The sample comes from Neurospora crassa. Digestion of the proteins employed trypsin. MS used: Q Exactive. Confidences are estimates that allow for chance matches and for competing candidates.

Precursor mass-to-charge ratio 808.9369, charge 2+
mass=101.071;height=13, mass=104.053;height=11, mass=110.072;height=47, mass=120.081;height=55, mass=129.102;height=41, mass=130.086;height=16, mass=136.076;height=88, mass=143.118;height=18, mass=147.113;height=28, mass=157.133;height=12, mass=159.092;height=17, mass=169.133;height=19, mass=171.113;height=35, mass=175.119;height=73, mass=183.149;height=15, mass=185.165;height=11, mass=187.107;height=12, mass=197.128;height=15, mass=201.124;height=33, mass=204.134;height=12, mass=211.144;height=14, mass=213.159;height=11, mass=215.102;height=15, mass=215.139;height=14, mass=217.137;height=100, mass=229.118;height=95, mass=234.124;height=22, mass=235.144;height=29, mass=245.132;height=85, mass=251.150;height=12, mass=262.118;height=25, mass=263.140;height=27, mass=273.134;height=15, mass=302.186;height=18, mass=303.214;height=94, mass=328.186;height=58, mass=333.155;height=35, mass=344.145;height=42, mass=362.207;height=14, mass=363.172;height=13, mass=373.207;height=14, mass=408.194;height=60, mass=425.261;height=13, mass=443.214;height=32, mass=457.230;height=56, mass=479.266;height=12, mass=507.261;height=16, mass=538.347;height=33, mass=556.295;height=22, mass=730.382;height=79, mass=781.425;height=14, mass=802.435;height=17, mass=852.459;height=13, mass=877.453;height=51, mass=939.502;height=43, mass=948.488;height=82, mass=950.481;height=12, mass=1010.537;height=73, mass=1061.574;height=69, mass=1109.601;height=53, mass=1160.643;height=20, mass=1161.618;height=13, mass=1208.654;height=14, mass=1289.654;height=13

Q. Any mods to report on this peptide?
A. No, nothing to report.

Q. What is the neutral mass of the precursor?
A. First m/z − 1.00728, then × 2: 1615.859 Da.

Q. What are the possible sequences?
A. IDVEVIAFPTNDKR
Conf.: 99%

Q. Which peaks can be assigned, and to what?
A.
b(2)	229.118
y(2)	303.214
y(8)	948.488
y(6)	730.382
y(1)	175.119
y(9)	1061.574
b(3)	328.186
b(4)	457.230
imm. F	120.081
y(7)	877.453
internal DVE	344.145
a(2)	201.124
internal DVEV	443.214
b(5)	556.295
y(10)	1160.643